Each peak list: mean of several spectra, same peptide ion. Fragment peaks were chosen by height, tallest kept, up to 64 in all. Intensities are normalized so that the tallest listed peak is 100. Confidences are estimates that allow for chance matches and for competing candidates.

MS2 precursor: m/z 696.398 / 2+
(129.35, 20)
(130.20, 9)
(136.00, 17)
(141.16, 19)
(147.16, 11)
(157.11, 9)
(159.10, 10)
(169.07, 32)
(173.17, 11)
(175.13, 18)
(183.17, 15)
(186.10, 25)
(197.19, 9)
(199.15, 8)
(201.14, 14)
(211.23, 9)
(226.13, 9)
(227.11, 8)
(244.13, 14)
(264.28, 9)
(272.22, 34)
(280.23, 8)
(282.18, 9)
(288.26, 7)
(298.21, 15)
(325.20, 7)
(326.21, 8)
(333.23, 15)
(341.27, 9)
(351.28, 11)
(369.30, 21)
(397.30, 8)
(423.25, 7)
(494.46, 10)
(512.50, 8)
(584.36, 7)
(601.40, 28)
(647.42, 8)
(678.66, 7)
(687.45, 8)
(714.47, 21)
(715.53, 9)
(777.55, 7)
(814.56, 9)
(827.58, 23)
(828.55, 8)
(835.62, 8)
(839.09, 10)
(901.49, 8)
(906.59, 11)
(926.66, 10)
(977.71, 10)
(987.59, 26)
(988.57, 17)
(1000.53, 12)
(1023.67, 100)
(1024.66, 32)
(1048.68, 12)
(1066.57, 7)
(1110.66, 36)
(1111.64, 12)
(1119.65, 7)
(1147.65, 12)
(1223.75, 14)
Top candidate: APLSPVILPEAER, probability 0.99
Elemental formula: C63H106N16O19 | Explained intensity: 49% | Bonds covered: 8 of 12
Ions assigned: a(2) 141.16; y(1)-18 157.11; b(2) 169.07; y(1) 175.13; b(3)-18 264.28; b(3) 282.18; a(4) 341.27; b(4)-18 351.28; b(4) 369.30; y(9)(2+) 512.50; y(5)-17 584.36; y(5) 601.40; b(7) 678.66; precursor-18(2+) 687.45; y(6) 714.47; y(6) 13C 715.53; y(7) 827.58; y(7) 13C 828.55; y(8) 926.66; y(9) 1023.67; y(9) 13C 1024.66; y(10) 1110.66; y(10) 13C 1111.64; y(11) 1223.75

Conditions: The sample derives from Zea mays. How were the ions fragmented? By HCD. MS2 resolution: low (0.5 m/z tolerance).